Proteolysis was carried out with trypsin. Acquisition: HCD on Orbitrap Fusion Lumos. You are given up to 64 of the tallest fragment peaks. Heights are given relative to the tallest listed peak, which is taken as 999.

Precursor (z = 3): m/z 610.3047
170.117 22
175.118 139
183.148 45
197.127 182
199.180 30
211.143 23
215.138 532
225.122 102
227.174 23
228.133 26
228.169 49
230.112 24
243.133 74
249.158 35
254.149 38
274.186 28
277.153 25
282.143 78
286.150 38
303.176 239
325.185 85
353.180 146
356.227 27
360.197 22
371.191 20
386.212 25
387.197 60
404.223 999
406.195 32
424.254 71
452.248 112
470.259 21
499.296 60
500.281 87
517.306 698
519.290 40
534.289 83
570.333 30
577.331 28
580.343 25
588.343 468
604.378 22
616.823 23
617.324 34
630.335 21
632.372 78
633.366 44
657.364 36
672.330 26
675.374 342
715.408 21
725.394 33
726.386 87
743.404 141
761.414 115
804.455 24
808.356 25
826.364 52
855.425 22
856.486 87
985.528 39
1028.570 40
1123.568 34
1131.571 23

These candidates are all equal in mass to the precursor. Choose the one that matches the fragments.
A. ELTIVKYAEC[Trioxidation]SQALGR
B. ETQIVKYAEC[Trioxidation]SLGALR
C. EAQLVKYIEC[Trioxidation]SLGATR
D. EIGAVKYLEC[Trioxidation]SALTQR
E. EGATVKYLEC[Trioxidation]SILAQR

Which one? D, EIGAVKYLEC[Trioxidation]SALTQR. b and y ions with a match: 3 for A, 1 for B, 3 for C, 11 for D and 2 for E.

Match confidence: good
Ions assigned:
y1	175.118
a2	215.138
b2-H2O	225.122
int(GAV)	228.133
int(VK)	228.169
int(TQ)	230.112
b2	243.133
int(YL-CO)	249.158
int(YL)	277.153
b3-H2O	282.143
y2-NH3	286.150
y2	303.176
b4-H2O	353.180
int(GAVK)	356.227
b4	371.191
y3-H2O	386.212
y3-NH3	387.197
y3	404.223
int(YLE)	406.195
b5-H2O	452.248
b5	470.259
y4-H2O	499.296
y4-NH3	500.281
y4	517.306
int(KYLE)	534.289
y5-H2O	570.333
b6-H2O	580.343
y5	588.343
y6-H2O	657.364
y6	675.374
b7-H2O	743.404
b7	761.414
y7-H2O	808.356
y7	826.364
b8-H2O	856.486
b9-H2O	985.528